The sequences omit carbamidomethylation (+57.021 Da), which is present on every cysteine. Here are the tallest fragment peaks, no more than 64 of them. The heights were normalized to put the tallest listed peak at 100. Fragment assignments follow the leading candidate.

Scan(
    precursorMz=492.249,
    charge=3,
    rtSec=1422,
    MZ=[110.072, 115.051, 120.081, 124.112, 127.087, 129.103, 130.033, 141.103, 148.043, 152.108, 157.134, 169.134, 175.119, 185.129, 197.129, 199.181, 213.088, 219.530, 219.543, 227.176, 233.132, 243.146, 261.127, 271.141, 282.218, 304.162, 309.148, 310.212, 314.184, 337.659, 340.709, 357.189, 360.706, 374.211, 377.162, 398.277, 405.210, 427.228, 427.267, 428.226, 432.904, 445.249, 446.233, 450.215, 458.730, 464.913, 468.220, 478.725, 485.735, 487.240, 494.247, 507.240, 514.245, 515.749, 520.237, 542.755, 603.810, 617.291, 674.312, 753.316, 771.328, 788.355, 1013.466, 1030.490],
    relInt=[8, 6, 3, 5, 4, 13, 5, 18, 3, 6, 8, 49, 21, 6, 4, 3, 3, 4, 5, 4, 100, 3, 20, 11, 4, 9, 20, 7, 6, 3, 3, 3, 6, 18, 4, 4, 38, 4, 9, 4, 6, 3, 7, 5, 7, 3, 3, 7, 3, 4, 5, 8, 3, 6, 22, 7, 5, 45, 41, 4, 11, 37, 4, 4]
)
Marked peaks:
175.12	y1
304.16	y2
405.21	y3
520.24	y4
617.29	y5
309.15	y5^2
674.31	y6
337.66	y6^2
788.36	y7
1030.49	y8
515.75	y8^2
261.13	b2
374.21	b3
445.25	b4
771.33	y7-17
1013.47	y8-17
507.24	y8-17^2
542.76	y9-17^2
197.13	b2-64
310.21	b3-64
233.13	a2
157.13	int(IA-28)
185.13	int(IA)
199.18	int(II-28)
213.09	int(PD)
227.18	int(II)
314.18	int(AK(gg))
357.19	int(K(gg)N)
427.27	int(IAK(gg))
428.23	int(AK(gg)N)
First choice: M(ox)IIAK(gg)NGPDTER
Confidence: high
Theoretical neutral mass: 1473.7246 Da
Bonds covered: 10 of 11
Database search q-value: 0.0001
Species: Homo sapiens
Measured neutral mass: 1473.725 Da
Residues whose order the peaks leave open: M1-I2

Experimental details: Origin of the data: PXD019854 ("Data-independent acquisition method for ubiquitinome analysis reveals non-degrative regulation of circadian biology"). Species sampled: Homo sapiens. The study develops a data-independent acquisition workflow for antibody-enriched diGly (ubiquitin remnant) peptides and applies it to TNF signaling and the circadian ubiquitinome in human cell lines. The sample: strain: U2OS; material: cells; treatment: MG132 (proteasome inhibitor); dose: 10 µM; time: 4 h; medium: DMEM with 10% fetal bovine serum; extract: diGly (K-ε-GG) antibody enrichment; fraction: pool P2. The enzyme used for digestion was trypsin. The mass spectrometer used was Q Exactive, with HCD as the fragmentation method.